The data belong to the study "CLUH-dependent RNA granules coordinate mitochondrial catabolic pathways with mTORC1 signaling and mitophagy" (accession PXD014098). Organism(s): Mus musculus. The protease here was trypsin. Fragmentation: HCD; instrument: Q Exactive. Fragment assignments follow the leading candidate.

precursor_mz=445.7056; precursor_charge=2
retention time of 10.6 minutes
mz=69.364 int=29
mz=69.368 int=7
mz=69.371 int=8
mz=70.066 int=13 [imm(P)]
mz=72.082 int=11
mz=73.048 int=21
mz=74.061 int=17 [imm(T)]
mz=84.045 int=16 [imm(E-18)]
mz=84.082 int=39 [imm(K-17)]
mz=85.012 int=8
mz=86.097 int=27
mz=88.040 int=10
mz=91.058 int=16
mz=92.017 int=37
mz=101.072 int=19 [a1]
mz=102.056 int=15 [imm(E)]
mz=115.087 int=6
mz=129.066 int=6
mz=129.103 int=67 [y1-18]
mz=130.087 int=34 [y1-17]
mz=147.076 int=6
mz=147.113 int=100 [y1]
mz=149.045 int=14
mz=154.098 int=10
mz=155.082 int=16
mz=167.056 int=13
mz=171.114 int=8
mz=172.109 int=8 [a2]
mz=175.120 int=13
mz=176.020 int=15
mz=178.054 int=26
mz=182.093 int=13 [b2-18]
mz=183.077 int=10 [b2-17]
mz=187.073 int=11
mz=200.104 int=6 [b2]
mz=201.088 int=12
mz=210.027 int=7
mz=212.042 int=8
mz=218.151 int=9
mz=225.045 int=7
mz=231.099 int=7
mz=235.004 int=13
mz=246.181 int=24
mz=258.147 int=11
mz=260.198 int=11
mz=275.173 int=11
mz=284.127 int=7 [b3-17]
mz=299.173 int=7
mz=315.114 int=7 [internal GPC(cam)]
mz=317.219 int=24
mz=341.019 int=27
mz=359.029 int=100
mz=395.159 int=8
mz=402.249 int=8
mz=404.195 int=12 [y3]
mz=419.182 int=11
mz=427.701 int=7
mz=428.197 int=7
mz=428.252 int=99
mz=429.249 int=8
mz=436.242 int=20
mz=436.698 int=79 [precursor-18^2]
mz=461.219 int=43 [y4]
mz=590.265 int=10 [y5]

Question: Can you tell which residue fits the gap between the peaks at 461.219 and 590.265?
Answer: The step is 129.046; glutamate (E) has residue mass 129.043 and matches it.

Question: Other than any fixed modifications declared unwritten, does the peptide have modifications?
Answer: Yes, the peptide is modified: carbamidomethylation on C7.

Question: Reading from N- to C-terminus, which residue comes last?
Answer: Lysine [K].

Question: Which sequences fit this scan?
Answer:
1. QATEGPC(cam)K [0.99]

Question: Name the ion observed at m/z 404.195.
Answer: That peak, m/z 404.195, is y3: the last 3 residues (PCK), charge 1+.

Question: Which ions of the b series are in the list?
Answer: b2.